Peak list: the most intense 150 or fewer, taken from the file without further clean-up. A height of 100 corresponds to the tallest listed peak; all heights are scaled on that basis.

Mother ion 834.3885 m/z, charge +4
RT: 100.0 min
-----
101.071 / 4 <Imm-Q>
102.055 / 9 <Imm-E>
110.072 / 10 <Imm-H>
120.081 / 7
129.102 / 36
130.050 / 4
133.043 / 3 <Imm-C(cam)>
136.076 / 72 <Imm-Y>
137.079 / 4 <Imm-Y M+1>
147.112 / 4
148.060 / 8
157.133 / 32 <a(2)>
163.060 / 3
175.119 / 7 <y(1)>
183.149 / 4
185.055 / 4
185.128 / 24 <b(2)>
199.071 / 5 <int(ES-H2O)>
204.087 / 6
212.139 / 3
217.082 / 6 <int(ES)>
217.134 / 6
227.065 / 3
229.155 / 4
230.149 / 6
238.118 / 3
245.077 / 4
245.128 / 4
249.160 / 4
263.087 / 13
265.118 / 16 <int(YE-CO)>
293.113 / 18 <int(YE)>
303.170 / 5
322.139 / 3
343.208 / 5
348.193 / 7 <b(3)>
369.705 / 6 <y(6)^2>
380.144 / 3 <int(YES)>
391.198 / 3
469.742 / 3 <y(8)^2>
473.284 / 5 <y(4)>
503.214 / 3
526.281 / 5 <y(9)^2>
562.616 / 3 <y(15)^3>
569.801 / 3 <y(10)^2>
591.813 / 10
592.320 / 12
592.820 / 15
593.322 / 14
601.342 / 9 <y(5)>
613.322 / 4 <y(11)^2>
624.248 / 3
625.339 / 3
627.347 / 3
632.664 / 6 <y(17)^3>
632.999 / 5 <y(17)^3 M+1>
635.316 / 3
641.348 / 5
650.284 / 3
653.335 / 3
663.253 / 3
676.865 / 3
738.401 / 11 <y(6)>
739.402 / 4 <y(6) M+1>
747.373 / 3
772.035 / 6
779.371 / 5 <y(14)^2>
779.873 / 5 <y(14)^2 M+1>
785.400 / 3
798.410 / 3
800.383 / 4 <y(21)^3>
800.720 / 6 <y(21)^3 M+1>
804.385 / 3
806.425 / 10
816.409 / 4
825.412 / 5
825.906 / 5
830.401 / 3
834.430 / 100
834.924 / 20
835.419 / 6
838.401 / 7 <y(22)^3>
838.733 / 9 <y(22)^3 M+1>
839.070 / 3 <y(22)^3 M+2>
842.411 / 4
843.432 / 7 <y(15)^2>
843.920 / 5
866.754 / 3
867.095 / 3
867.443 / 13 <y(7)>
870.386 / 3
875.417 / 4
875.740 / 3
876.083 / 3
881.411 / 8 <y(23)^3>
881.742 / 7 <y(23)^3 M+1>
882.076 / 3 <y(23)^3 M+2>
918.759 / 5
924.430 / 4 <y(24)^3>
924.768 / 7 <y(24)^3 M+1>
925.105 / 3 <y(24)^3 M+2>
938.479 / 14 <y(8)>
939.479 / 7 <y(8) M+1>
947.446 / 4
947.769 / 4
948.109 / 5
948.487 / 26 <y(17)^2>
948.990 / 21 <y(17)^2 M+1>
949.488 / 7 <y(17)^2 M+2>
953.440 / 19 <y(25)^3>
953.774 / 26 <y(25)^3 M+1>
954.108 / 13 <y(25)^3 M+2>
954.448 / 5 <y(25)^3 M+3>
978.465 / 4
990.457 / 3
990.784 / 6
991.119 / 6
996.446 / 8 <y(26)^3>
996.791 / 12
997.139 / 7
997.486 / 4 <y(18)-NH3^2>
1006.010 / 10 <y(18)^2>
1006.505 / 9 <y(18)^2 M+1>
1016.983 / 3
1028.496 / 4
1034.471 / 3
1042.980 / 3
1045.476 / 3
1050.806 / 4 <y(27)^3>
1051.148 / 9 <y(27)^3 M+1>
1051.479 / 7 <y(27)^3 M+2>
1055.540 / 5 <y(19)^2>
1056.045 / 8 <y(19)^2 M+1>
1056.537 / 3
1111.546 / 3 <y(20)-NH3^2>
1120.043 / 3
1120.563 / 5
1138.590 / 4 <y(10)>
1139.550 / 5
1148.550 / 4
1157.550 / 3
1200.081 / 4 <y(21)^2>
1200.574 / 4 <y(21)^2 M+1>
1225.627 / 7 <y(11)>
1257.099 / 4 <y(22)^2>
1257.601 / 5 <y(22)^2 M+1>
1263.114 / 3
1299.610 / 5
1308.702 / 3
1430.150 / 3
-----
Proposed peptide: ALYESEENC[+57.0215]EVDPIKC[+57.0215]TASSLAEHQANLR 0.99
Mass error: +0.2 ppm | Cleavages seen: 21 of 28 | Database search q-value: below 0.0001 | Protein: Ras/Rap GTPase-activating protein SynGAP (Syngap1, F6SEU4) | Location: 516-544 | Species: Mus musculus | Stretches of unproven order: A1-L2, C9-E10, P13-I14, C16-A18, A26-L28

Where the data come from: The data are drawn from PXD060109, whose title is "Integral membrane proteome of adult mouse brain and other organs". Sample origin: Mus musculus. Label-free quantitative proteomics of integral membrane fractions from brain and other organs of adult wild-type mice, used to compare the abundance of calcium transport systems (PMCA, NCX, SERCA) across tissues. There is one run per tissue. Sample conditions: genotype: wild type; material: forebrain; extract: integral membrane fraction (carbonate-extracted); time: adult. Proteins were subjected to digestion with trypsin.